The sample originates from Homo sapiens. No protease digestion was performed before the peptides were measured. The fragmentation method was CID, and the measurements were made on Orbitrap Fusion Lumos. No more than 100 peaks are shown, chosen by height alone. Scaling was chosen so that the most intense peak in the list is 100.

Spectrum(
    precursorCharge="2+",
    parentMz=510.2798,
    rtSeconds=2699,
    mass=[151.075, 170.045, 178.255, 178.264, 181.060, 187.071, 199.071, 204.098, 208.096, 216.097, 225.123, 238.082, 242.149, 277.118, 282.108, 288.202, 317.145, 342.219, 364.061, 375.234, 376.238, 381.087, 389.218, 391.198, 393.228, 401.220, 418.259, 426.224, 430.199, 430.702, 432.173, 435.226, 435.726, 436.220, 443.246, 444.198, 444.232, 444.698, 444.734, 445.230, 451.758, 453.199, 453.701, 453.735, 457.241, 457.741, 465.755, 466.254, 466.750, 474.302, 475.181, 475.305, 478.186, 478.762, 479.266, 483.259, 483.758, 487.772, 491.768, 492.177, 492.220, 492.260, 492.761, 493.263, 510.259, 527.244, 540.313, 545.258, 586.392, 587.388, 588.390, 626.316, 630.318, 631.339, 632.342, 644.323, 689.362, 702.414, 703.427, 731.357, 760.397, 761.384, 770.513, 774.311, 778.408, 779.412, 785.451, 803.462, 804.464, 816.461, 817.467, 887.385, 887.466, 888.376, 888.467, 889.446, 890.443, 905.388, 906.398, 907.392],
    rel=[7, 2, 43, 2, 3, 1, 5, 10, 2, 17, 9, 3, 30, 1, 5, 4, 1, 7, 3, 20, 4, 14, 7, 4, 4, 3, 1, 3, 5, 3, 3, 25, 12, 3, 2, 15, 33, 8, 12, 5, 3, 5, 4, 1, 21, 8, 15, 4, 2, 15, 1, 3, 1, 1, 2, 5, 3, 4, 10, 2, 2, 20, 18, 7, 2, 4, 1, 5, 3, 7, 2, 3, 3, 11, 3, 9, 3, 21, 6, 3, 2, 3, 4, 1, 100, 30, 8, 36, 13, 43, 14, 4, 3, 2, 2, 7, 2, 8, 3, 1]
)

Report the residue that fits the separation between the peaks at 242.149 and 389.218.
A gap of 147.069 fits phenylalanine (F), residue mass 147.068.

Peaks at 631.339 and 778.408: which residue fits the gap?
The residue mass of phenylalanine (F) is 147.068, which matches the gap of 147.069.

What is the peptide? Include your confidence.
1. LQFDKAINA 0.99

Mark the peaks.
204.098 y2, 631.339 y6, 778.408 y7, 453.735 y8++, 242.149 b2, 389.218 b3, 816.461 b7, 465.755 b8++, 187.071 y2-NH3, 760.397 y7-H2O, 761.384 y7-NH3, 889.446 y8-NH3, 225.123 b2-NH3, 457.241 b8-NH3++, 391.198 int FDK, 457.741 b8-NH3++ isotope, 466.254 b8++ isotope, 632.342 y6 isotope, 779.412 y7 isotope, 817.467 b7 isotope, 890.443 y8-NH3 isotope
Probably mixed in: SQTDLVSRL (2+, m/z 509.78): 216.097 b2, 288.202 y2, 317.145 b3, 375.234 y3, 432.173 b4, 474.302 y4, 545.258 b5, 587.388 y5, 644.323 b6, 702.414 y6, 731.357 b7, 803.462 y7